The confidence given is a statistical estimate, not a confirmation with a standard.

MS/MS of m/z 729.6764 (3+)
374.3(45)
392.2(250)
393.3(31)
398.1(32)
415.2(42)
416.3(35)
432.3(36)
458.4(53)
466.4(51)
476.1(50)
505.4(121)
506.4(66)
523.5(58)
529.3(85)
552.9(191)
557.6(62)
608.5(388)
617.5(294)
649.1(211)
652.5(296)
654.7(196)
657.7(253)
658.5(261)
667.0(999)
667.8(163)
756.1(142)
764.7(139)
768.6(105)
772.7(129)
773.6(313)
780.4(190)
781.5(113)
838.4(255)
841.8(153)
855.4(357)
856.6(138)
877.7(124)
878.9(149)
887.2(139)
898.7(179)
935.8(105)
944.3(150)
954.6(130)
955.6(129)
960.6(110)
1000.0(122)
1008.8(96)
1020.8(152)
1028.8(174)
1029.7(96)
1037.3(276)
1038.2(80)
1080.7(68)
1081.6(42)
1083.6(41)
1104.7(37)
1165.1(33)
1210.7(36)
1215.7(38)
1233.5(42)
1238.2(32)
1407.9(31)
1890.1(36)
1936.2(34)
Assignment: LGEDNINVVEGNEQFISASK, carrying an aluminium ion in place of three protons (+23.958 Da) at an undetermined site (confidence 0.90)
Protein match: Serine protease 1 (PRSS1, P00760) | Position in protein: 73-92 | Organism: Bos taurus
Interpreted peaks: 392.2 -> y4 | 505.4 -> y5 | 652.5 -> y6 | 780.4 -> y7 | 552.9 -> y10(2+) | 1233.5 -> y11 | 617.5 -> y11(2+) | 667.0 -> y12(2+) | 773.6 -> y14(2+) | 887.2 -> y16(2+) | 944.3 -> y17(2+) | 1008.8 -> y18(2+) | 1037.3 -> y19(2+) | 415.2 -> b4 | 529.3 -> b5 | 855.4 -> b8 | 954.6 -> b9 | 1083.6 -> b10 | 768.6 -> b14(2+) | 841.8 -> b15(2+) | 898.7 -> b16(2+) | 1020.8 -> b19(2+) | 374.3 -> y4-H2O | 608.5 -> y11-H2O(2+) | 1000.0 -> y18-H2O(2+) | 398.1 -> b4-NH3 | 838.4 -> b8-NH3 | 393.3 -> y4+i | 781.5 -> y7+i | 856.6 -> b8+i

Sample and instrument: The sample under study is from Arabidopsis thaliana. The digest was prepared with trypsin. Analysis was carried out on LTQ Orbitrap Velos. The fragment scans are low resolution (about ±0.5 m/z).